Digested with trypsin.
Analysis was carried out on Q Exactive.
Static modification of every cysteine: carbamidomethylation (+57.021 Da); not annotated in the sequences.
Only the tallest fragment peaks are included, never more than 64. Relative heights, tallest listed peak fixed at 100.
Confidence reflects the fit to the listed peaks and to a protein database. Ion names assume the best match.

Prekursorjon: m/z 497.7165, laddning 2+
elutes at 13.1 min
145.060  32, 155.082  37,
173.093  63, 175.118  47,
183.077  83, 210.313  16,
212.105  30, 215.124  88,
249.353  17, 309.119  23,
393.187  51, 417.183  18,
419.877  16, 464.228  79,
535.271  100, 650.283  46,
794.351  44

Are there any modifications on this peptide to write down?
No.

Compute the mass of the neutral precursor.
993.418 Da, obtained as 2 × (m/z − 1.00728).

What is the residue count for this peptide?
10 residues long.

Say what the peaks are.
y1+ (175.12), y3+ (393.19), y4+ (464.23), y5+ (535.27), y6+ (650.28), y8+ (794.35), b2-H2O+ (183.08), a2+ (173.09), internal-GS (145.06)

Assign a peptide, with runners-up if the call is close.
EAGSDAASMR
Match probability: 99%

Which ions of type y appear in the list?
y1, y3, y4, y5, y6 and y8.

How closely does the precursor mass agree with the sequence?
Calculated m/z: 497.7166; error: -0.1 ppm.

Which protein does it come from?
Probable acyl-CoA dehydrogenase FadE25 (fadE25, P9WQG1), residues 138 to 147.

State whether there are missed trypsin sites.
No missed cleavages.